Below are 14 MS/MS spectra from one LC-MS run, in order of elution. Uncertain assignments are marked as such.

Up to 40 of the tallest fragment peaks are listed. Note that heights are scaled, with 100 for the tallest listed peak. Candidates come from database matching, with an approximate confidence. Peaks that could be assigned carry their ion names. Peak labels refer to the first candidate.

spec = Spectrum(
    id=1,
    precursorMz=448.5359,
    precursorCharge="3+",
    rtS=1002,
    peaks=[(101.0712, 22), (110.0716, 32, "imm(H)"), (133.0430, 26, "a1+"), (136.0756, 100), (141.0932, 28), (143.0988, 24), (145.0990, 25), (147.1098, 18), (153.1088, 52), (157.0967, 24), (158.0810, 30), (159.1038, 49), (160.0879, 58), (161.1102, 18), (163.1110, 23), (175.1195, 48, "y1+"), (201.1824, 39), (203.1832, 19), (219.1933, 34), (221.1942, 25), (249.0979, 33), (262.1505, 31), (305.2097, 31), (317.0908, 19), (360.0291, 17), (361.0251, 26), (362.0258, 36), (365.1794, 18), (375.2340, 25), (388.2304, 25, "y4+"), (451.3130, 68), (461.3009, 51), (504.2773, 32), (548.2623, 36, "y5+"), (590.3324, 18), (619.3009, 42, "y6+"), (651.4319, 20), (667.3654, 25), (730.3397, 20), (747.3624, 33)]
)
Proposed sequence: C(cam)HLENAAC(cam)GGVR - 0.80

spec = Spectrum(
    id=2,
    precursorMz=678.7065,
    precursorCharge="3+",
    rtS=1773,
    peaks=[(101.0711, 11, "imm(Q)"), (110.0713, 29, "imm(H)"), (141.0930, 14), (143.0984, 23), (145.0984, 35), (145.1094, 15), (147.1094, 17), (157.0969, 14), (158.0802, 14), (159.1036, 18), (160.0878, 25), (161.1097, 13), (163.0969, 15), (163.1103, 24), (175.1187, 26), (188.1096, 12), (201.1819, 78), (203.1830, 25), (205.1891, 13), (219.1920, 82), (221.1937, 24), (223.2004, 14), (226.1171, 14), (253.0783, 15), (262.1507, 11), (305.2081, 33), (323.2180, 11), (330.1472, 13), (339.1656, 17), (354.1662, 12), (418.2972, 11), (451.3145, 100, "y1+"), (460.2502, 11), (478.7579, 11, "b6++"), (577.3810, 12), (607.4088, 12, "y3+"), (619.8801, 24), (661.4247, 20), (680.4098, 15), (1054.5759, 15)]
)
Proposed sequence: (itraq8)-HADSLQQLDN(deam)GVK(itraq8) - 0.35

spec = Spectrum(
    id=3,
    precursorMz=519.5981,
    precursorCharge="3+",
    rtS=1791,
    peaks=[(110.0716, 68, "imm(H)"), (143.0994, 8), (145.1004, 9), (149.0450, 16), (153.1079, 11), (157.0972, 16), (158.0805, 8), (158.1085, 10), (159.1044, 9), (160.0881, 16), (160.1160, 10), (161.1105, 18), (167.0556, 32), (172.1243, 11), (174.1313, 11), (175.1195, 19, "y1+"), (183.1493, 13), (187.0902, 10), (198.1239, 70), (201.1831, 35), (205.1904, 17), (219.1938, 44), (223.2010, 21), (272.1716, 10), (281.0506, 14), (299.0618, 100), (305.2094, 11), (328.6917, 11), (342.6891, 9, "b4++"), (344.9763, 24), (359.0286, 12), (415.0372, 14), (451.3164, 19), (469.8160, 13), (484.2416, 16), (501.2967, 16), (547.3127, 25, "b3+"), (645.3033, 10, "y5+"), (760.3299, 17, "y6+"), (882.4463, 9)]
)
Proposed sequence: (itraq8)-AGNHIDIMN(-nh3)ER - 0.55

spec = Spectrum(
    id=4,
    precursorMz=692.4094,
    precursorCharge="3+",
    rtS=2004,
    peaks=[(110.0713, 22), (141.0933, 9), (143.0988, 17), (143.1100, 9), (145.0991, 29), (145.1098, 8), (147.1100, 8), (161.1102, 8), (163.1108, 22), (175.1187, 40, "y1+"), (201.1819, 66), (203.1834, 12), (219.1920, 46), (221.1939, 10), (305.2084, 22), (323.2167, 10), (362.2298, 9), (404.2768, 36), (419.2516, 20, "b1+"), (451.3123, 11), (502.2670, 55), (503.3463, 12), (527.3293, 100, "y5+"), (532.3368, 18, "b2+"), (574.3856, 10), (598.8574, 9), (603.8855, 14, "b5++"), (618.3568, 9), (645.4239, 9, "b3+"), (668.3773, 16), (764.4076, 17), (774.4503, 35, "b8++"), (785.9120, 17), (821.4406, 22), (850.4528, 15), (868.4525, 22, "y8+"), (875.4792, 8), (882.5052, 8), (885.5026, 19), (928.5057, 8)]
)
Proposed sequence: (itraq8)-NLIEK(itraq8)PEDPAIAR at M+1 - 0.99
PTMs: an iTRAQ 8-plex tag on the N-terminus and an iTRAQ 8-plex tag on K5
Protein: Vacuolar-H-ATPase H (C7M84_003171, A0A3R7MBC1)

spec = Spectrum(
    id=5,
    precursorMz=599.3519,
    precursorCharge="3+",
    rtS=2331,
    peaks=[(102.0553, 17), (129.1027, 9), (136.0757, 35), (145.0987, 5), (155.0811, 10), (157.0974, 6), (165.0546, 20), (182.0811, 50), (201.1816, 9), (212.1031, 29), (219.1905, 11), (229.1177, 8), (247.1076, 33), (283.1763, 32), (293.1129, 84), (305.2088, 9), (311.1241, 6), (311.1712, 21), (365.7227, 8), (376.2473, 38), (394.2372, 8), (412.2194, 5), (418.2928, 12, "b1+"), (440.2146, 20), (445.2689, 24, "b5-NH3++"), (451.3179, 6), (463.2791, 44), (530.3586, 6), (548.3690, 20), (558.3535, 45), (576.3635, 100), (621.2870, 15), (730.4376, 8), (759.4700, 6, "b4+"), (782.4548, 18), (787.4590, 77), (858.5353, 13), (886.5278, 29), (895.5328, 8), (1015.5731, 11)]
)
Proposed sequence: (itraq8)-LQGRFGFRGLQGR - 0.10; else (itraq8)-LQNVAAEIN(deam)SK(itraq8) - 0.05; else (itraq8)-LQNVAAEINSK(itraq8) at M+1 - 0.05

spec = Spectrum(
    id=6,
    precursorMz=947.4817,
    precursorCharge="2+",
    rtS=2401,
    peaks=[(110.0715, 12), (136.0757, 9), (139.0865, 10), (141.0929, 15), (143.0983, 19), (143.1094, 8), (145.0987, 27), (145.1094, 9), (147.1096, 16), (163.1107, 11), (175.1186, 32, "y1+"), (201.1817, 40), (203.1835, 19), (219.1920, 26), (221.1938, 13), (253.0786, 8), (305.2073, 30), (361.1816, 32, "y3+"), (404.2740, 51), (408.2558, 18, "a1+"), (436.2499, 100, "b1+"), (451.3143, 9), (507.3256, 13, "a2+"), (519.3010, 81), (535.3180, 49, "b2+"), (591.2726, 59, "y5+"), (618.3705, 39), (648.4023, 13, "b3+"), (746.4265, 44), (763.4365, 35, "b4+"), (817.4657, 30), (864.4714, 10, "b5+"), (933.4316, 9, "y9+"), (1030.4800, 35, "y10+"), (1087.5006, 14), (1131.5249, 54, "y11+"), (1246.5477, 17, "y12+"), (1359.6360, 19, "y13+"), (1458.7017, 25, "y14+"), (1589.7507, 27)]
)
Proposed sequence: (itraq8)-MVIDTPGLGDTEGER - 0.99
PTMs: an iTRAQ 8-plex tag on the N-terminus
Specificity: one end was not made by the enzyme

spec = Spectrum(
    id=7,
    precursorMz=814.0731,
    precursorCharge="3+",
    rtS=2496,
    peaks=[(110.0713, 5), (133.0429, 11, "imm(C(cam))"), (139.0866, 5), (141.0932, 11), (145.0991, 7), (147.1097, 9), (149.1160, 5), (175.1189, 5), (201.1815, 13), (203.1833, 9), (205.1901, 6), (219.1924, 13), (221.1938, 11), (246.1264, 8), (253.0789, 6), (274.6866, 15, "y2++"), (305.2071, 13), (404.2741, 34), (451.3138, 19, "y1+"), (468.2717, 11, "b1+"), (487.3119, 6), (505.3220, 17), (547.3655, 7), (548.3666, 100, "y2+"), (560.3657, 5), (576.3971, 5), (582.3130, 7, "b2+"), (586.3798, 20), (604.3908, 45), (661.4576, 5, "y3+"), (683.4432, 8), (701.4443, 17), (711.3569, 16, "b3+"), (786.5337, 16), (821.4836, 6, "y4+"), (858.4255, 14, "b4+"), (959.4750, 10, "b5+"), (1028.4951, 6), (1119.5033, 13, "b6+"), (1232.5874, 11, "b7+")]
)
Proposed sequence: (itraq8)-YNEFTC(cam)LN(deam)GSQC(cam)IPK(itraq8) - 0.85; else (itraq8)-YNEFTC(cam)LNGSQ(deam)C(cam)IPK(itraq8) - 0.05
PTMs: an iTRAQ 8-plex tag on the N-terminus, carbamidomethylation on C6, deamidation on N8, carbamidomethylation on C12 and an iTRAQ 8-plex tag on K15
Protein: Basement membrane-specific heparan sulfate proteoglycan core protein (C7M84_024880, A0A3R7MHL2)

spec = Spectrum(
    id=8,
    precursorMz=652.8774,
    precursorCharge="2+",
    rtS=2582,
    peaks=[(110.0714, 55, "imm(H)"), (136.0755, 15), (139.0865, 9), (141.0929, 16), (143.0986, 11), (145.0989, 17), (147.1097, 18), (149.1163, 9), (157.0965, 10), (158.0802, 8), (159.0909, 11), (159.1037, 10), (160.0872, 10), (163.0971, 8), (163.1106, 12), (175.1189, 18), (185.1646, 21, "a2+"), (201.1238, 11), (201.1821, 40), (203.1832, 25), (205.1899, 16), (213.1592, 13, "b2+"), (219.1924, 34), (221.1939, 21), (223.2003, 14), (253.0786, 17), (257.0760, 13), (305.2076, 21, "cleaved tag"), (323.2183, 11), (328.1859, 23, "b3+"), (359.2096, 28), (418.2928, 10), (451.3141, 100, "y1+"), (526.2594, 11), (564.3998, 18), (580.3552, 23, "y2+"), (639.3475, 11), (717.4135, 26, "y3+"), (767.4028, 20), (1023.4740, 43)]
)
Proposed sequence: LVDFLHEK(itraq8) - 0.98
PTMs: an iTRAQ 8-plex tag on K8
Protein: 2Fe-2S ferredoxin-type domain-containing protein (C7M84_017826, A0A3R7P924)

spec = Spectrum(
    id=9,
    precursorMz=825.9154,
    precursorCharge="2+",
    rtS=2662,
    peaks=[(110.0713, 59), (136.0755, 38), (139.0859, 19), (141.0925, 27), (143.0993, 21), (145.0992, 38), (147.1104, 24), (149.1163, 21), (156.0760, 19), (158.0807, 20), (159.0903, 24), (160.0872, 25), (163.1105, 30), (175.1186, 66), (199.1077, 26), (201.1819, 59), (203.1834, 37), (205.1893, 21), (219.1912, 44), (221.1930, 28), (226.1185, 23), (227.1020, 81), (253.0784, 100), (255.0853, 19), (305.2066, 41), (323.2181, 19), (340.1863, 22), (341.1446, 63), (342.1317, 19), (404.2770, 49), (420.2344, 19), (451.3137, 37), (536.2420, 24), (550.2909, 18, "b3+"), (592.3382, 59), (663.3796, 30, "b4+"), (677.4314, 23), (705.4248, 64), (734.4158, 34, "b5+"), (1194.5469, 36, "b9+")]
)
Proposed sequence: (itraq8)-GMGLAC(cam)GQDPELV - 0.40

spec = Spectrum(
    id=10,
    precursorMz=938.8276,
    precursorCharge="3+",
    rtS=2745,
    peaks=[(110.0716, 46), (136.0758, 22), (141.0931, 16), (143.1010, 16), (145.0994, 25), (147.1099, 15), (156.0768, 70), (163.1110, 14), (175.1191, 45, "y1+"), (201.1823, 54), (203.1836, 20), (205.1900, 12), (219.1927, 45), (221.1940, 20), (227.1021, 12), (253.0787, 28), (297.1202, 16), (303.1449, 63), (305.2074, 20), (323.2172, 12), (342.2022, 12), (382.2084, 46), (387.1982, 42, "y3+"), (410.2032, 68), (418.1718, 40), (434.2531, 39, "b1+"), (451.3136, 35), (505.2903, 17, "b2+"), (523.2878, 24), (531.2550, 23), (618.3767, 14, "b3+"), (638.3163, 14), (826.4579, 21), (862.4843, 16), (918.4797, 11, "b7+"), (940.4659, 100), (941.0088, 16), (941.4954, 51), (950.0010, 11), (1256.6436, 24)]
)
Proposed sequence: (itraq8)-EALGGADSGLK(itraq8)DFESATGIPN(deam)R - 0.80

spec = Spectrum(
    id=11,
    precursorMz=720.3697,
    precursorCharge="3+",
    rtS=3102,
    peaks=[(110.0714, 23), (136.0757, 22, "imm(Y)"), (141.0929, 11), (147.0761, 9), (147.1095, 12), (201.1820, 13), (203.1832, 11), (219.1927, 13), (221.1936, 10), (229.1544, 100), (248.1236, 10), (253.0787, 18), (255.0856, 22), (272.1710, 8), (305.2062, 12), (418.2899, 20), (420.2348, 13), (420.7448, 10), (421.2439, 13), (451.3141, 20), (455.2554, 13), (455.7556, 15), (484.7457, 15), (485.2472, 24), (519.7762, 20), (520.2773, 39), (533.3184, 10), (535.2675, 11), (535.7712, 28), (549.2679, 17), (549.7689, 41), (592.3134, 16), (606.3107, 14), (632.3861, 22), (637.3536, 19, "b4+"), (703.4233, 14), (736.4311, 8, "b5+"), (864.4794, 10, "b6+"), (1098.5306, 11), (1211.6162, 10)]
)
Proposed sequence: (itraq8)-GFAGVQVSPPNEYVEVY - 0.50

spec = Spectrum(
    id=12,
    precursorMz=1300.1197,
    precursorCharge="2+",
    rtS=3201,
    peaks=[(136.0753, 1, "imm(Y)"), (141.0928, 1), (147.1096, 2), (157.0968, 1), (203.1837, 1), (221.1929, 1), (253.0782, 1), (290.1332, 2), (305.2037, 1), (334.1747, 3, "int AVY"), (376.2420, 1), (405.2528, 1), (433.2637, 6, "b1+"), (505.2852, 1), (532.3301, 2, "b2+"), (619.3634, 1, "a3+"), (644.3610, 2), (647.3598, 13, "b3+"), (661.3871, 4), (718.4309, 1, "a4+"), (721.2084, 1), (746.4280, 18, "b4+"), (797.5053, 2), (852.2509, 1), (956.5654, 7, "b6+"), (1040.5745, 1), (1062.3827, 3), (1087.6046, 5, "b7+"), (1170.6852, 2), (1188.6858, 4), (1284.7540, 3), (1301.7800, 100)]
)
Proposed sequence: (itraq8)-QVDVPIMTNDDC(cam)DAVYGIVGN - 0.90
PTMs: an iTRAQ 8-plex tag on the N-terminus and carbamidomethylation on C12
Protein: Chymotrypsin BII (P36178)
Specificity: one end was not made by the enzyme

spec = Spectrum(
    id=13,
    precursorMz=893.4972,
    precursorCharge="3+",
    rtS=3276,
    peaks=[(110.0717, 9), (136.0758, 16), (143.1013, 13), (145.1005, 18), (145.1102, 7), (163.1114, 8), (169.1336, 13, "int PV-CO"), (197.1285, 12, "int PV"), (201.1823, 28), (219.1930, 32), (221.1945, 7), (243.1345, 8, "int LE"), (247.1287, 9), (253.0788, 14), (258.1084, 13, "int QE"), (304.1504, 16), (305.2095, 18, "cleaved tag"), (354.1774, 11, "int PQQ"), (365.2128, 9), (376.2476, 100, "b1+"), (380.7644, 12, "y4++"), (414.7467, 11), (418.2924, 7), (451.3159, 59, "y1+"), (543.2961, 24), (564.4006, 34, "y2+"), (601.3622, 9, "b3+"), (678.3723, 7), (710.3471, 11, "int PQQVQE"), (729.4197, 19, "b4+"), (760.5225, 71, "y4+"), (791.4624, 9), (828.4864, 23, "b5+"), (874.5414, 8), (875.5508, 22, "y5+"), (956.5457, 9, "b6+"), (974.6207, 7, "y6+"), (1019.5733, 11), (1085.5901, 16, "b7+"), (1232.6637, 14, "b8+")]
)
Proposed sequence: (itraq8)-APQQVQEFLENDVDPVLK(itraq8) at M+1 - 0.95
PTMs: an iTRAQ 8-plex tag on the N-terminus and an iTRAQ 8-plex tag on K18
Protein: Adenylosuccinate lyase (C7M84_023567, A0A3R7MQI3)

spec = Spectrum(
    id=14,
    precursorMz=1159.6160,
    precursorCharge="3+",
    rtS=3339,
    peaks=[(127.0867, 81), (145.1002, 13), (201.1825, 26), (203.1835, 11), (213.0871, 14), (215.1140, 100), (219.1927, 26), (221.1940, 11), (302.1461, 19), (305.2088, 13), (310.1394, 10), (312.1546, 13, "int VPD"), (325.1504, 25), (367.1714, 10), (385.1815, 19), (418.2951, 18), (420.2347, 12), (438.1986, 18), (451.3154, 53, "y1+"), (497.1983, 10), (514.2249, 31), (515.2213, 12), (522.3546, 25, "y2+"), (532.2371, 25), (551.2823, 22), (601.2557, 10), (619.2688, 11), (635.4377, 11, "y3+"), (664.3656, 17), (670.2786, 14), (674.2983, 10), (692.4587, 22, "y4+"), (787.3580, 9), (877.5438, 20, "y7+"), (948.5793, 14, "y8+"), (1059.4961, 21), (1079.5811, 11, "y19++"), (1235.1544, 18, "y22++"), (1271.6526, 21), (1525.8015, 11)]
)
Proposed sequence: (itraq8)-TESSVTVPDVPSIHDLFAEAEAGGAGLAK(itraq8) - 0.90
PTMs: an iTRAQ 8-plex tag on the N-terminus and an iTRAQ 8-plex tag on K29
Specificity: one end was not made by the enzyme

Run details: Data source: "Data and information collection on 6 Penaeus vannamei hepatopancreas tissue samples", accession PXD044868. Sample from Penaeus vannamei. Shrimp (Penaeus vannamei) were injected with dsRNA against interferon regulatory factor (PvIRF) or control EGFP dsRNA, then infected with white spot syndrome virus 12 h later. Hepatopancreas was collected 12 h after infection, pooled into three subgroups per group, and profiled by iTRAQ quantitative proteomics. Sample details: material: hepatopancreas; treatment: white spot syndrome virus infection; time: 12 h post infection. Cleavage enzyme: trypsin. Instrument = Q Exactive HF.